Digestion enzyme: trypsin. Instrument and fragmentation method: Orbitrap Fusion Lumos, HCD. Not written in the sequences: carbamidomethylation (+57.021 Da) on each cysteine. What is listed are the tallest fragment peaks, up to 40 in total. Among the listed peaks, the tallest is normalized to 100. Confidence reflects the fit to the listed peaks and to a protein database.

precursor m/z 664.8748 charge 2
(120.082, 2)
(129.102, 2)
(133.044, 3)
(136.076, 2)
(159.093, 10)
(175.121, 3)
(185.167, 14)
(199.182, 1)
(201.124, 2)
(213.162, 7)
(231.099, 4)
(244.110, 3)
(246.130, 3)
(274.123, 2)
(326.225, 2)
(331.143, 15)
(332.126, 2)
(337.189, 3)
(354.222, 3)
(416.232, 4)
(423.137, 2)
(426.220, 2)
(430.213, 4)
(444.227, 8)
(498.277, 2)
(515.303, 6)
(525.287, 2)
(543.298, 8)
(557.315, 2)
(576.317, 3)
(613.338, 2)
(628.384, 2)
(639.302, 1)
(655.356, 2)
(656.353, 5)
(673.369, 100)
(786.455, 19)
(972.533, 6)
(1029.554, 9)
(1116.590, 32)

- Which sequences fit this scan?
  VLSGWIPGSGSLR (very high)

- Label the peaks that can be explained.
  159.093,imm W
175.121,y1+
185.167,a2+
201.124,internal LS
213.162,b2+
244.110,internal GW
331.143,internal SGW
337.189,y7++
444.227,internal LSGW
515.303,a5+
525.287,b5-H2O+
543.298,b5+
576.317,y6+
655.356,y7-H2O+
673.369,y7+
786.455,y8+
972.533,y9+
1029.554,y10+
1116.590,y11+

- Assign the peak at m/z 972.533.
  You are looking at y9+ at m/z 972.533, which corresponds to the last 9 residues (WIPGSGSLR), charge 1+.

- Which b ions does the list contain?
  b2 and b5.

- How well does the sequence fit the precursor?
  Compared with the calculated m/z (664.8697), the error amounts to +7.7 ppm.

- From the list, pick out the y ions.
  y1, y6, y7, y8, y9, y10 and y11.